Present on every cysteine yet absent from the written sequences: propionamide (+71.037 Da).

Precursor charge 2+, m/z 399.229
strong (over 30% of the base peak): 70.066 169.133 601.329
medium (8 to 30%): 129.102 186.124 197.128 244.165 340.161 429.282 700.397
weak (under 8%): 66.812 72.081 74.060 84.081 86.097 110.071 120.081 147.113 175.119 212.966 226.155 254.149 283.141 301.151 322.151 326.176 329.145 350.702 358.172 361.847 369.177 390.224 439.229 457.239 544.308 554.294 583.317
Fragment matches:
| m/z | ion |
|---|---|
| 147.11 | y1 |
| 244.17 | y2 |
| 429.28 | y4 |
| 544.31 | y5 |
| 601.33 | y6 |
| 700.40 | y7 |
| 350.70 | y7^2 |
| 197.13 | b2 |
| 254.15 | b3 |
| 369.18 | b4 |
| 554.29 | b6 |
| 326.18 | b7^2 |
| 129.10 | y1-H2O |
| 583.32 | y6-H2O |
| 169.13 | a2 |
| 226.16 | a3 |
| 390.22 | precursor-H2O^2 |
| 186.12 | internal GK |
| 301.15 | internal DGK |
| 329.15 | internal VGDG |
| 358.17 | internal GDGK |
| 70.07 | imm. P |
| 72.08 | imm. V |
| 84.08 | imm. K-NH3 |
Ranking: {"PVGDGKPK": "99%"}
Modifications: none | Formula: C35H60N10O11 | Matched intensity: 90% | Cleavages seen: 6 of 7 | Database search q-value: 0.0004 | Protein: Glycine N-acyltransferase (GLYAT, Q2KIR7) | Species: Bos taurus | Observed mass: 796.443 Da | Peptide ends: one end was not made by the enzyme | Order taken from the database: G5-K6

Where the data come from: The sample analysed here came from Bos taurus. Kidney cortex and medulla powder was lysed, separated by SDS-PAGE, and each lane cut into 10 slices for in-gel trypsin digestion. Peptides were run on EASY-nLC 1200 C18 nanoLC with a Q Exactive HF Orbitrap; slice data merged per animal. Sample details: strain: German Holstein; material: kidney cortex and medulla; medium: total mixed ration, 15% crude protein. Digestion protease: trypsin. Tandem mass spectra were obtained on Q Exactive HF.